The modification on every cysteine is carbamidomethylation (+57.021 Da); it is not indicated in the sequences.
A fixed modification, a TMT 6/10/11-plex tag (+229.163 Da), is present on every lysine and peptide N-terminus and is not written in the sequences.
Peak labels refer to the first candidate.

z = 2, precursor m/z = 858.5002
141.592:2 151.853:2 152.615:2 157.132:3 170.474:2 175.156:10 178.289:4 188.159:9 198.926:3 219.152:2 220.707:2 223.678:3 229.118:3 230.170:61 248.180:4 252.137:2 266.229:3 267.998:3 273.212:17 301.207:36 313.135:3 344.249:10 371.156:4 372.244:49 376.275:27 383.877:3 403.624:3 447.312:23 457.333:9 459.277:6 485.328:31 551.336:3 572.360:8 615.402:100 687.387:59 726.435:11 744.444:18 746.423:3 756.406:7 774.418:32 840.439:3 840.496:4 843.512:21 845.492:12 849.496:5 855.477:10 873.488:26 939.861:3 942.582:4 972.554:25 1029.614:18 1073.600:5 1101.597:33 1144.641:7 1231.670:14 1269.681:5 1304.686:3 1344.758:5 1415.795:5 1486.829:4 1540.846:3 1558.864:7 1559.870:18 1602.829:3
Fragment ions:
mz,ion
376.275,y1 +K
447.312,y2 +A
615.402,y4 +PA
744.444,y5 +E
843.512,y6 +V
942.582,y7 +V
1029.614,y8 +S
1144.641,y9 +D
1231.670,y10 +S
1344.758,y11 +I
1415.795,y12 +A
301.207,b1 +A
372.244,b2 +A
485.328,b3 +I
572.360,b4 +S
687.387,b5 +D
774.418,b6 +S
873.488,b7 +V
972.554,b8 +V
1101.597,b9 +E
1269.681,b11 +PA
726.435,y5-H2O
756.406,b6-H2O
855.477,b7-H2O
273.212,a1
344.249,a2
457.333,a3
746.423,a6
845.492,a7
1073.600,a9
849.496,p-H2O++
229.118,internal-VE
230.170,intact tag
Shortlist:
* AAISDSVVEPAAK 99%
Modified residues: only the fixed ones
Formula: C70[13C]8H132N16[15N]2O24
Calculated monoisotopic mass: 1714.9871 Da
Precursor mass error: -0.7 ppm
Backbone bonds with an ion: 11 of 12
Protein match: Villin-1 (Vil1, Q62468)
Location: 238-250
Precursor neutral mass: 1714.986 Da
Order taken from the database: P10-A11

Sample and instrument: The sample analysed here came from Mus musculus. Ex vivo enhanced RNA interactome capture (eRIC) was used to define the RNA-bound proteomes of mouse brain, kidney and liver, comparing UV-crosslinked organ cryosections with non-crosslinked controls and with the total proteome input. The sample: strain: C57BL/6J; genotype: wild type. For digestion, trypsin was used. Measurements were performed with Orbitrap Fusion Lumos as the instrument.